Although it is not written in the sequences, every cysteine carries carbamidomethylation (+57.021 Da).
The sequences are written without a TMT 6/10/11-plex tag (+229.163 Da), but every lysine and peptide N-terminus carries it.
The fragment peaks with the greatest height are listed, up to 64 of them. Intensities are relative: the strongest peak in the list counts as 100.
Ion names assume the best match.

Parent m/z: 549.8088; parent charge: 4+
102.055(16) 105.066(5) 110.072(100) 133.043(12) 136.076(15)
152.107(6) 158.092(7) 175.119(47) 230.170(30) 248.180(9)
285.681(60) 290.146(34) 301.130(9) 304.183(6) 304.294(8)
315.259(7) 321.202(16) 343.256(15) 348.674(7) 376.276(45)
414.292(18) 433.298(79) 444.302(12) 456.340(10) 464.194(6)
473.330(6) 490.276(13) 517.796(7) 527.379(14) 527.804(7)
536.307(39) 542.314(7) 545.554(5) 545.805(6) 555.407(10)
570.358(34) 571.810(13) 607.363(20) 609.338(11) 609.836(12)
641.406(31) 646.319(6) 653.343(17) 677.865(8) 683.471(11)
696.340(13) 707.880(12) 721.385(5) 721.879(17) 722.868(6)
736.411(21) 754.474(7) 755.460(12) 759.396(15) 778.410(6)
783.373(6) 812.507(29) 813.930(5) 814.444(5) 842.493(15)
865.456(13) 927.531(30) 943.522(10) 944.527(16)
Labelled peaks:
y1 +K 376.28
y2 +G 433.30
y3 +H 570.36
y3^2 285.68
y4^2 +A 321.20
y5 +L 754.47
y7^2 +YH 527.80
y8^2 +Y 609.34
y9^2 +H 677.87
y10^2 +S 721.39
b2 +AL 414.29
b3 +L 527.38
b4 +N 641.41
b5 +N 755.46
b6 +S 842.49
b7^2 +H 490.28
b8^2 +Y 571.81
b9^2 +Y 653.34
b10^2 +H 721.88
b11^2 +L 778.41
b12^2 +A 813.93
precursor-NH3^4 545.55
int(HY) 301.13
int(HYY) 464.19
immonium H 110.07
immonium Y 136.08
cleaved tag 230.17
precursor-NH3^4 iso1 545.81
y8^2 iso1 609.84
Hits: {"ALLNNSHYYHLAHGK": 0.99}
Chemical formula: C95[13C]8H156N26[15N]2O25
Calculated monoisotopic mass: 2195.2006 Da
Mass error: +2.5 ppm
Backbone bonds with an ion: 13 of 14
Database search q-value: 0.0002
Source protein: Dihydrolipoyl dehydrogenase, mitochondrial (Dld, Q6P6R2)
Protein's organism: Rattus norvegicus
Observed mass: 2195.206 Da

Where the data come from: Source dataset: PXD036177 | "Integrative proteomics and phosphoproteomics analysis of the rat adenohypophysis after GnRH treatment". The biological material was derived from Rattus norvegicus. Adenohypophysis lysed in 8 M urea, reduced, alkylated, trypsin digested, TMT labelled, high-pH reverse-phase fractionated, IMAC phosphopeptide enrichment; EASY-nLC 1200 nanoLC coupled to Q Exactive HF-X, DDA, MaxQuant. Conditions of this sample: material: adenohypophysis; multiplexed conditions: negative control and GnRH (gonadorelin) treated. The proteins underwent trypsin digestion. Method used for fragmentation: HCD.